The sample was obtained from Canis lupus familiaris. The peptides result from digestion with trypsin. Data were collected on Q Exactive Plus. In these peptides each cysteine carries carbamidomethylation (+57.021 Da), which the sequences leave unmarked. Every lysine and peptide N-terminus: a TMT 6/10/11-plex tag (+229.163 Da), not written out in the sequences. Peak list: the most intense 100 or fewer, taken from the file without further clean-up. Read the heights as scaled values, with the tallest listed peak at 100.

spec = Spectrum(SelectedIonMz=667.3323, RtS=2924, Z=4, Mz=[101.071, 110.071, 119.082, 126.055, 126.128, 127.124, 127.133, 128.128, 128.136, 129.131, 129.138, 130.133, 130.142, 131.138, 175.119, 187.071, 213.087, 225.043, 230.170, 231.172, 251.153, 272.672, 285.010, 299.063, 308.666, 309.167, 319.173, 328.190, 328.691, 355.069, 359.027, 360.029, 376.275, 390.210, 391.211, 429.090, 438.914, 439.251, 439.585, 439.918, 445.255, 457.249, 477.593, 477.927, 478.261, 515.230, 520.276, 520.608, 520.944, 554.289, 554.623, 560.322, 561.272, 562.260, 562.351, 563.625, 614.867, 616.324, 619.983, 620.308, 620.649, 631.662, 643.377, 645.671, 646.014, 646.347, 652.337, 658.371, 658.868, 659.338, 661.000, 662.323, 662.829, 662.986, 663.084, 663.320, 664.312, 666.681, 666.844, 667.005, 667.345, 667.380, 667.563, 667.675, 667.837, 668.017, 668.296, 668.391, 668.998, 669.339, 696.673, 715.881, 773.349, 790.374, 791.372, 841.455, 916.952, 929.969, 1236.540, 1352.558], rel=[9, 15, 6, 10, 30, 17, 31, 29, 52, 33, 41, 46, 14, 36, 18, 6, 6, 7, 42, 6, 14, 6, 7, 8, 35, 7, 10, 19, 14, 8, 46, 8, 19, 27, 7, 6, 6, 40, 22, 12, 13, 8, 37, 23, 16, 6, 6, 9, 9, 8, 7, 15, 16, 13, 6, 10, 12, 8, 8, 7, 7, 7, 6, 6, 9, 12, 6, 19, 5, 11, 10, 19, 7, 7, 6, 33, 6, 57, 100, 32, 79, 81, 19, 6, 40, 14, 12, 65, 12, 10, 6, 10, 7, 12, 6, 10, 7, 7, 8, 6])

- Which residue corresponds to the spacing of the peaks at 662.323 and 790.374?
  The step is 128.051; glutamine (Q) has residue mass 128.059 and matches it.

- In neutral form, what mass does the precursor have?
  2665.300 Da, from (m/z − 1.00728) × 4.

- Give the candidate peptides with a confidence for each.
  1. RDDLGKGDN(deam)EESTQTGNAGSR | 99%

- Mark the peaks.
  - Imm-Q, 101.071
- reporter, 126.128
- reporter, 127.124
- reporter, 127.133
- reporter, 128.128
- reporter, 128.136
- reporter, 129.131
- reporter, 129.138
- reporter, 130.133
- reporter, 130.142
- reporter, 131.138
- y1, 175.119
- tag ion, 230.170
- tag ion isotope, 231.172
- b2^2, 251.153
- b3^2, 308.666
- b3^2 isotope, 309.167
- y3, 319.173
- y4, 390.210
- y4 isotope, 391.211
- b8^3, 439.251
- b8^3 isotope, 439.585
- b8^3 2nd isotope, 439.918
- b9^3, 477.593
- b9^3 isotope, 477.927
- b9^3 2nd isotope, 478.261
- b10^3, 520.608
- b10^3 isotope, 520.944
- y6, 561.272
- b11^3, 563.625
- b3, 616.324
- b8^2, 658.371
- b8^2 isotope, 658.868
- y7, 662.323
- prec-NH3^4, 663.084
- b14^3, 668.998
- b14^3 isotope, 669.339
- b9^2, 715.881
- y8-NH3, 773.349
- y8, 790.374
- y8 isotope, 791.372
- b13-H2O^2, 929.969
- y12, 1236.540